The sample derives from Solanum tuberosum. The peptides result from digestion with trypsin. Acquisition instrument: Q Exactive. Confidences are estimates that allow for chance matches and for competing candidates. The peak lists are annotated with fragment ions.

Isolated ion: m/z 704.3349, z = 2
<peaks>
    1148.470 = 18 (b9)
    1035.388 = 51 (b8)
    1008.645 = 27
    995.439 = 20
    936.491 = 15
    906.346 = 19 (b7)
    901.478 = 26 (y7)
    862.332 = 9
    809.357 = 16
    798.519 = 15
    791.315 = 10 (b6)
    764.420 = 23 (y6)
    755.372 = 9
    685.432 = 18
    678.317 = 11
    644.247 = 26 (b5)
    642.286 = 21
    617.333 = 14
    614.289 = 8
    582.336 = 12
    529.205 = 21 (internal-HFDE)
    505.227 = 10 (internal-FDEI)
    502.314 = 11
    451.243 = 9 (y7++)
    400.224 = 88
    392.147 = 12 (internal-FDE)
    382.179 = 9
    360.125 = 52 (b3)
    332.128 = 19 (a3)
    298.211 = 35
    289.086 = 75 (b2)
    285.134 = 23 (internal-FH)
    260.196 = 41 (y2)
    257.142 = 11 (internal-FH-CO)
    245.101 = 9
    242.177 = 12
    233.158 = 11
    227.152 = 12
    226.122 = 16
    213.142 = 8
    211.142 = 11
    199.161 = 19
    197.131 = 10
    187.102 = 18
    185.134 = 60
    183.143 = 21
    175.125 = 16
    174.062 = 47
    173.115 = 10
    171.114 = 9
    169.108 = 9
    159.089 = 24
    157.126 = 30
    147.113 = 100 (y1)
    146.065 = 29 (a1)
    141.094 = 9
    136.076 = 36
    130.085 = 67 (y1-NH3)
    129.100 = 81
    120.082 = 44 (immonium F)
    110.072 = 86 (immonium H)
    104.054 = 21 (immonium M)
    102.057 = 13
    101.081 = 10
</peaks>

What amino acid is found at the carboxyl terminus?
Residue: lysine (K).

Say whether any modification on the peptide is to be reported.
Yes, it has acetylation on the N-terminus.

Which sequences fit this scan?
[+42.0106]-MDAFHFDEIIK
ID confidence: 99%

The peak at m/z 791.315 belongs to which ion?
The ion at m/z 791.315 is b6, corresponding to the first 6 residues (MDAFHF), charge 1+.

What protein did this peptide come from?
Uncharacterized protein (KY290_002062, A0ABQ7WP11), residues 34 to 44; number of other genes with the same peptide: 1.

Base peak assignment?
Peak at m/z 147.113, assigned y1: the last residue (K), charge 1+.

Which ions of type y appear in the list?
y1, y2, y6 and y7.